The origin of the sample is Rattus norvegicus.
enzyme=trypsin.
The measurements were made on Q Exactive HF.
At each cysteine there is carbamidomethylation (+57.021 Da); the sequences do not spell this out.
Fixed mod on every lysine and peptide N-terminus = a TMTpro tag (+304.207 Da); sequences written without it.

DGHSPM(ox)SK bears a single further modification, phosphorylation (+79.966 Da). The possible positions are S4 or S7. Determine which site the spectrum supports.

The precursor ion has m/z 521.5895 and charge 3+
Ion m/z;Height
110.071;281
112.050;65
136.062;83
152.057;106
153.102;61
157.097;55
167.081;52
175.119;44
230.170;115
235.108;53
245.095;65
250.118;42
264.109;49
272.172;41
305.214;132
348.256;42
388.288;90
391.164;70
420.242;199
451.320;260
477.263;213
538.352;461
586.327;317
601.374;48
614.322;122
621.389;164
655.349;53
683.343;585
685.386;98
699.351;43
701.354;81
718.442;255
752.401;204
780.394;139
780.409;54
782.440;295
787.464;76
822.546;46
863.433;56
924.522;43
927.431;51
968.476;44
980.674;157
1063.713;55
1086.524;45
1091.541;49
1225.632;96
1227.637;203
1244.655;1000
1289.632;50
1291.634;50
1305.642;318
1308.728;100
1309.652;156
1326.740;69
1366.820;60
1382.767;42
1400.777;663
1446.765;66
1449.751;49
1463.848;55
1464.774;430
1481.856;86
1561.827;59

DGHS(ph)PM(ox)SK, modified at S4. Fits S4, not S7: y2 at 538.352, y3 at 685.386 and y4 at 782.440.

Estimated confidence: high
Marked peaks:
mz,ion
683.34,b4-H3PO4
538.35,y2
586.33,a3
782.44,y4
110.07,H immonium
451.32,y1
718.44,y4-CH4SO
477.26,b2
420.24,b1
621.39,y3-CH4SO
780.39,b5-H3PO4
305.21,whole tag
614.32,b3
685.39,y3
391.16,b4²⁺
927.43,b6-H3PO4